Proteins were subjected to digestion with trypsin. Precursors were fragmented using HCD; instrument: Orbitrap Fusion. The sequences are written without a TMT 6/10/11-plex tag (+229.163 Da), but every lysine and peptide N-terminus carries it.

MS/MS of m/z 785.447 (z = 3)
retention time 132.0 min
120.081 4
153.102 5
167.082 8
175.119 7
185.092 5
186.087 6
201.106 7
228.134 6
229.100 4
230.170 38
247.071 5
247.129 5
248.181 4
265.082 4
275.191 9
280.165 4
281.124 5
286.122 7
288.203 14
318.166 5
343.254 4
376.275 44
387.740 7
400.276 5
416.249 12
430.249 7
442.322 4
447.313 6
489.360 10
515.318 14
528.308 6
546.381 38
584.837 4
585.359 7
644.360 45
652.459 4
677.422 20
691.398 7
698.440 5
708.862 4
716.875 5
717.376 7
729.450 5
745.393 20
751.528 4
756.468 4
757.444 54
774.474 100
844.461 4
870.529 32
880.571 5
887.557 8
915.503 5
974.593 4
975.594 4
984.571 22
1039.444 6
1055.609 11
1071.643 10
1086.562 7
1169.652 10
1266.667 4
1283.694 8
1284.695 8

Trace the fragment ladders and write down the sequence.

Since the precursor at m/z 785.447 has charge 3+, its neutral mass is 2353.319 Da.

The y ions, taken from the C-terminus, build up from water plus a proton (19.018):
y1 376.275: +357.257 = K(+229.16)
y2 489.360: +113.085 = L/I
y3 546.381: +57.021 = G
y4 677.422: +131.041 = M
y5 774.474: +97.052 = P
y6 887.557: +113.083 = L/I
y7 974.593: +87.036 = S
y8 1071.643: +97.050 = P
Last y ion to MH+: 1282.68 = a stretch that the mass alone does not identify

b-ion ladder, read starting at the N-terminus, from a single proton (1.007):
b1 416.249: +415.242 = W with the terminal +229.16
b2 515.318: +99.069 = V
b3 644.360: +129.042 = E
b4 757.444: +113.084 = L/I
b5 870.529: +113.085 = L/I
b6 984.571: +114.042 = N
b7 1055.609: +71.038 = A
b8 1169.652: +114.043 = N
b9 1283.694: +114.042 = N

The peptide assignment is WVELLNANNPSLPMGIK, for which the calculated mass is 2353.323 Da. The ladders do not distinguish L from I.

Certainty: almost certain
Ions assigned:
| m/z | ion |
|---|---|
| 774.474 | y5 |
| 757.444 | b4 |
| 644.360 | b3 |
| 376.275 | y1 |
| 230.170 | intact tag |
| 546.381 | y3 |
| 870.529 | b5 |
| 984.571 | b6 |
| 677.422 | y4 |
| 515.318 | b2 |
| 416.249 | b1 |
| 1055.609 | b7 |
| 1169.652 | b8 |
| 1071.643 | y8 |
| 489.360 | y2 |
| 167.082 | PS-H2O internal |
| 1284.695 | b9 isotope |
| 1283.694 | b9 |
| 887.557 | y6 |
| 201.106 | PM-CO internal |
| 387.740 | y5++ |
| 286.122 | PMG internal |
| 228.134 | LN internal |
| 186.087 | NA internal |
| 185.092 | PS internal |
| 729.450 | a4 |
| 1266.667 | b9-NH3 |
| 975.594 | y7 isotope |
| 229.100 | PM internal |
| 584.837 | y9-NH3++ |
| 974.593 | y7 |